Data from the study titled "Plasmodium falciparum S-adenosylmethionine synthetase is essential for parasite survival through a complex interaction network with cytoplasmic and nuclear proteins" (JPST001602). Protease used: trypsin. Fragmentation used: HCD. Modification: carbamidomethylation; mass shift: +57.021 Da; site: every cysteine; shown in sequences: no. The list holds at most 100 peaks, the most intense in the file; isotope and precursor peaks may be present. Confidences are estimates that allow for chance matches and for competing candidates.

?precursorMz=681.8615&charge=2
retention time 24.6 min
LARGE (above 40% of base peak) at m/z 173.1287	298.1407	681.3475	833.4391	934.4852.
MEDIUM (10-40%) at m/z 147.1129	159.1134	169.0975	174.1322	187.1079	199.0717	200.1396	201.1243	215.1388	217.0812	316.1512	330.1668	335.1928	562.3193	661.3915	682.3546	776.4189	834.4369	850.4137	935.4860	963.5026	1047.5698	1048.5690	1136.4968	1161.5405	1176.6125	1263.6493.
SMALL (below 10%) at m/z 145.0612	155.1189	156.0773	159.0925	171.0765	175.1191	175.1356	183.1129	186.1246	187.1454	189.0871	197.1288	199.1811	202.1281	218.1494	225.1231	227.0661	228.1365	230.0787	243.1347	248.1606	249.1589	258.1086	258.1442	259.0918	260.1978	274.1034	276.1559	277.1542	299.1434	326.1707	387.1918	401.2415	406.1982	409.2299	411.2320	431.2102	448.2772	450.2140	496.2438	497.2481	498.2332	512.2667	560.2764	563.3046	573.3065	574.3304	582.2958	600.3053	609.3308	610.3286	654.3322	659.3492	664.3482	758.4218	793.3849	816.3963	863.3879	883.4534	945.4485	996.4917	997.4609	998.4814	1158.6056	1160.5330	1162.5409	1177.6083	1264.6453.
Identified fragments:
| m/z | ion |
|---|---|
| 147.1129 | y1+ +K |
| 248.1606 | y2+ +T |
| 335.1928 | y3+ +S |
| 448.2772 | y4+ +L |
| 562.3193 | y5+ +N |
| 661.3915 | y6+ +V |
| 776.4189 | y7+ +D |
| 833.4391 | y8+ +G |
| 934.4852 | y9+ +T |
| 1047.5698 | y10+ +L |
| 1176.6125 | y11+ +E |
| 1263.6493 | y12+ +S |
| 187.1079 | b2+ +VS |
| 316.1512 | b3+ +E |
| 1158.6056 | y11-H2O+ |
| 169.0975 | b2-H2O+ |
| 298.1407 | b3-H2O+ |
| 512.2667 | b5-H2O+ |
| 159.1134 | a2+ |
| 171.0765 | int ST-H2O |
| 173.1287 | int LS-CO |
| 183.1129 | int LS-H2O |
| 187.1454 | int LT-CO |
| 189.0871 | int ST |
| 197.1288 | int LT-H2O |
| 199.0717 | int SE-H2O |
| 200.1396 | int NL-CO |
| 201.1243 | int LS |
| 215.1388 | int LT |
| 217.0812 | int SE |
| 225.1231 | int EL-H2O |
| 228.1365 | int NL |
| 243.1347 | int EL |
| 274.1034 | int TGD |
| 330.1668 | int SEL |
| 174.1322 | int LS-CO M+1 |
| 175.1356 | int LS-CO M+2 |
| 202.1281 | int LS M+1 |
| 299.1434 | b3-H2O+ M+1 |
| 834.4369 | y8+ M+1 |
| 935.4860 | y9+ M+1 |
| 1048.5690 | y10+ M+1 |
| 1177.6083 | y11+ M+1 |
| 1264.6453 | y12+ M+1 |
Top hit: VSELTGDVNLSTK, high, 99%
Elemental formula: C57H99N15O23
Calculated monoisotopic mass: 1361.7038 Da
Explained intensity: 65%
Bonds covered: 12 of 12
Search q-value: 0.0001
Precursor neutral mass: 1361.708 Da